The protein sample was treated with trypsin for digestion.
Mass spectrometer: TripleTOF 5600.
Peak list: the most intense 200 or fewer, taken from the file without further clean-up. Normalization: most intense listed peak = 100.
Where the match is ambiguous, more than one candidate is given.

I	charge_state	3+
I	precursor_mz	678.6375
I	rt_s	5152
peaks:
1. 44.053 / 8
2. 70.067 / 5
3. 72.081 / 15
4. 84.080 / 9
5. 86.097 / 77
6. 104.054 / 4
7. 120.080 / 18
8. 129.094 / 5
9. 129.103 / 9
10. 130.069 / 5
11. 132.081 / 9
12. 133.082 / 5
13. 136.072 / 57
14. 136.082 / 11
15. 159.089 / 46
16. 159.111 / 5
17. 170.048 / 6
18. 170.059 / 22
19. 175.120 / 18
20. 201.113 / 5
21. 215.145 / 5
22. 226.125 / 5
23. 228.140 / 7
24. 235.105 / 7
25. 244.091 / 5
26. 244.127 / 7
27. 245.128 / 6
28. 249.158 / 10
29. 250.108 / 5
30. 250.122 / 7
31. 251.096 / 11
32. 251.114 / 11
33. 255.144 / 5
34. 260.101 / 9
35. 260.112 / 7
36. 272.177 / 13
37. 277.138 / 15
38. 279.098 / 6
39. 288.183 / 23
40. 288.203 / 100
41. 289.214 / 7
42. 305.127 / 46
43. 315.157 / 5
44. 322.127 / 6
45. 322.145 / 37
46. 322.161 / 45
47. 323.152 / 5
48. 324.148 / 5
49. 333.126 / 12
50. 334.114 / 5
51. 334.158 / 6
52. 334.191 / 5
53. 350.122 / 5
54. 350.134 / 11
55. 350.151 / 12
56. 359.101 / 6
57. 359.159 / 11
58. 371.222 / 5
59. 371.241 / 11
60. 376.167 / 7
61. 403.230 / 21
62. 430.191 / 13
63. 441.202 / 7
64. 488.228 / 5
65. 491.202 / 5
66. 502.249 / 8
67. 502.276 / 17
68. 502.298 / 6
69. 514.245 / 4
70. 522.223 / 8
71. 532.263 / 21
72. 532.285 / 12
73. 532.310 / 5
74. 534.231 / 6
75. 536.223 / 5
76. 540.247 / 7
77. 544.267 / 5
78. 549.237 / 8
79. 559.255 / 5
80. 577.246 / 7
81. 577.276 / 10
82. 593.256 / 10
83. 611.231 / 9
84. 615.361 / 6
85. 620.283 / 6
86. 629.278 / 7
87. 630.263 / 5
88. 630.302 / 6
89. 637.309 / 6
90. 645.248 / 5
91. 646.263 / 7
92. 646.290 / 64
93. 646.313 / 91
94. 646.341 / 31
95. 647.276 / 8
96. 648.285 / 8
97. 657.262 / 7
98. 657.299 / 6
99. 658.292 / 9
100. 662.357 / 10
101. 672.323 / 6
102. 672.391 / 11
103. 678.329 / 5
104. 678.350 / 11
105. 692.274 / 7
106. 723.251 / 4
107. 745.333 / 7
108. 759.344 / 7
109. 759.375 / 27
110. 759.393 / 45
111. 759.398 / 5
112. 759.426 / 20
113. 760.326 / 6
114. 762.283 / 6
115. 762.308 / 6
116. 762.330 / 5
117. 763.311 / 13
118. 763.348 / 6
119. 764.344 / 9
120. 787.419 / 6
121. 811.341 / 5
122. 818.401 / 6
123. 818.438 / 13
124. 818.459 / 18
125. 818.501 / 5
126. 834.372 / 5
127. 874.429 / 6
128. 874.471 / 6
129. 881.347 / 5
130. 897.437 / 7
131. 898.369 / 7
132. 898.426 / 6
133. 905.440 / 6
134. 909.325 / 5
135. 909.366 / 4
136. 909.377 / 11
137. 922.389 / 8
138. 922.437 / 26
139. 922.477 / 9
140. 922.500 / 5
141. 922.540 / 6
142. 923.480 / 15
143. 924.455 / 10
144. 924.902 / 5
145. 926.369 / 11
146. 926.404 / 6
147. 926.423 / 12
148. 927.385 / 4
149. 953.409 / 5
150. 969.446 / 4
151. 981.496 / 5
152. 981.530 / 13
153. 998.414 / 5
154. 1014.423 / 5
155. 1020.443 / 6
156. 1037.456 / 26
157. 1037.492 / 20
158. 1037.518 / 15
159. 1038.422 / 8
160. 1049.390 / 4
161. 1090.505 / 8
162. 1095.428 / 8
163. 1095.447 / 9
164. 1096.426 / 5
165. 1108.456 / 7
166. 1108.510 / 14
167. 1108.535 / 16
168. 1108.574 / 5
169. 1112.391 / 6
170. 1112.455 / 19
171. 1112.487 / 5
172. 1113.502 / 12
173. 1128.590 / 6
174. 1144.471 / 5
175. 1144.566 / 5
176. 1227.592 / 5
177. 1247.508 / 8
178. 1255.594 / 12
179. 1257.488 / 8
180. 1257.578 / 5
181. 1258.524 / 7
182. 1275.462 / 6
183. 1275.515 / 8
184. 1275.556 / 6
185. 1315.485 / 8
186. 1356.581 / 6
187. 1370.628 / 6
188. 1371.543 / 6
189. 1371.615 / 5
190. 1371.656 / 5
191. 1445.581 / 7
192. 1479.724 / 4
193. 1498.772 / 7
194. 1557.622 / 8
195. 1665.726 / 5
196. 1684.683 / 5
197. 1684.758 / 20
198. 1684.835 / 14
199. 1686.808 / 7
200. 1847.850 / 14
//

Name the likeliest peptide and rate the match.
1) WYADKDFADYLNEDLR [confident]

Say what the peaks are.
y2 = 288.203, y5 = 646.313, immonium L/I = 86.097, b5-H2O = 646.290, immonium W = 159.089, a2 = 322.161, y6 = 759.393, y3 = 403.230, y4 = 532.263, y14 = 1684.758, y8 = 1037.492, b9 = 1112.455, y1 = 175.120, immonium F = 120.080, y9 = 1108.535, y15 = 1847.850, internal ADKD = 430.191, y10 = 1255.594, b2 = 350.151, b7 = 926.423, b7-NH3 = 909.377, internal YAD = 350.134, internal DKD = 359.159, y15++ = 924.455, y7 = 922.477, immonium K-NH3 = 84.080, b9-NH3 = 1095.447, b10 = 1275.515, b10-H2O = 1257.488, b5-NH3 = 647.276, y9-H2O = 1090.505, b10-NH3 = 1258.524, internal DK = 244.127, y12 = 1498.772, y5-NH3 = 629.278, internal YA = 235.105, y8-NH3 = 1020.443, internal DY = 279.098, b6-NH3 = 762.308, y11 = 1370.628, y7-NH3 = 905.440, y14-NH3++ = 834.372, b4 = 536.223, y5-NH3++ = 315.157, b11-NH3 = 1371.615, b5-NH3++ = 324.148, internal NE = 244.091, y4-H2O = 514.245

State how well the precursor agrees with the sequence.
The expected m/z is 678.6462, making the error -12.8 ppm.